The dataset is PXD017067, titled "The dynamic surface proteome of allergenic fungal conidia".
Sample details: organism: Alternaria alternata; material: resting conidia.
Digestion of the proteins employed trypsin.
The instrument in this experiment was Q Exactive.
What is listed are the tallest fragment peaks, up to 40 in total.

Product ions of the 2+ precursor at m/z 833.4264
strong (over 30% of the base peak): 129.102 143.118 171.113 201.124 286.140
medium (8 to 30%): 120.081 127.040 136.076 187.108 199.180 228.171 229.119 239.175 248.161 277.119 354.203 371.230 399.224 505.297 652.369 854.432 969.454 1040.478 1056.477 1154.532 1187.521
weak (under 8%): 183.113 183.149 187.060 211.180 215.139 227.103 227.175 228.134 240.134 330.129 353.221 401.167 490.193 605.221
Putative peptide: GLDLLNADSDFGTVKT
Reliability: fairly high
Modifications: none | Theoretical neutral mass: 1664.8257 Da | Precursor mass error: +7.5 ppm | Explained intensity: 66% | Backbone bonds with an ion: 9 of 15 | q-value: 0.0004 | Specificity: one end was not made by the enzyme | Order not shown by the fragments: G1-L2, N6-A7, S9-D10, G12-V14, K15-T16
Interpreted peaks:
286.140	b3
171.113	b2
201.124	internal TV
143.118	a2
120.081	imm F
229.119	internal LD
399.224	b4
248.161	y2
371.230	a4
652.369	y6
1154.532	y11
969.454	y9
199.180	internal LL-28
854.432	y8
228.171	internal VK
505.297	y5
228.134	internal LN
227.175	internal LL
183.113	internal TV-18